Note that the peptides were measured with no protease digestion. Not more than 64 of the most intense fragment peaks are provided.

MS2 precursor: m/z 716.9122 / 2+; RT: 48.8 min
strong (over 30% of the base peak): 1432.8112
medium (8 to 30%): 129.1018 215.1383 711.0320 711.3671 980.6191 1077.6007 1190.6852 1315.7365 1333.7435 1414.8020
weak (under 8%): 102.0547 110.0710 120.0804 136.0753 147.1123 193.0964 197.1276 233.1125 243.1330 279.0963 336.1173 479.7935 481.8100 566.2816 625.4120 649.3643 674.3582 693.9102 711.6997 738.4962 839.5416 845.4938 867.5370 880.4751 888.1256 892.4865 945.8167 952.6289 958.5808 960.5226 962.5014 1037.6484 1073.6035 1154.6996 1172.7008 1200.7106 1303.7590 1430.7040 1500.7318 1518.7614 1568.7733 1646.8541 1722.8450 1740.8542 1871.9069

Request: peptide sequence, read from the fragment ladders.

The precursor's neutral mass is 1431.810 Da, given m/z 716.9122 and charge 2+.

We read the y series from the C-terminus, starting from water plus a proton (19.018):
y2 233.1125: +214.0947 = possibly D + V (order not shown)
y? 566.2816: +333.1691 = a gap that this step does not resolve
y? 892.4865: +326.2049 = a gap that this step does not resolve
y? 1077.6007: +185.1142 = possibly G + K (order not shown)
y? 1190.6852: +113.0845 = L/I
y? 1303.7590: +113.0738 = L/I
Step from the last y ion to MH+: 129.06 = E

b ions: N-terminus first, starting mass one proton (1.007):
b2 243.1330: +242.1257 = possibly E + L/I, or K + N (order not shown)
b? 867.5370: +624.4040 = a gap that this step does not resolve
b? 980.6191: +113.0821 = L/I
b? 1037.6484: +57.0293 = G
b? 1200.7106: +163.0622 = Y
b? 1315.7365: +115.0259 = D
MH+ - H2O - last b ion: 99.07 = V

Combined: ELL[gap 185.1142][gap 326.2049]LGYDV. These steps give only the mass of each gap. Read L as L or I.

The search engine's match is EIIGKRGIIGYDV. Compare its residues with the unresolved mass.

GK accounts for the 185.1142 gap (calc. 185.116).
RGI accounts for the 326.2049 gap (calc. 326.207).
The peptide's calculated mass is 1431.809 Da.

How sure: 0.99
Fragment ions:
m/z 233.1125: y2
m/z 566.2816: y5
m/z 892.4865: y8
m/z 1077.6007: y10
m/z 1190.6852: y11
m/z 1303.7590: y12
m/z 243.1330: b2
m/z 867.5370: b8
m/z 980.6191: b9
m/z 1037.6484: b10
m/z 1200.7106: b11
m/z 1315.7365: b12
m/z 481.8100: b9-H2O++
m/z 649.3643: b12-H2O++
m/z 102.0547: a1
m/z 215.1383: a2
m/z 839.5416: a8
m/z 952.6289: a9
m/z 1432.8112: prec
m/z 336.1173: int. GYD
m/z 136.0753: immonium Y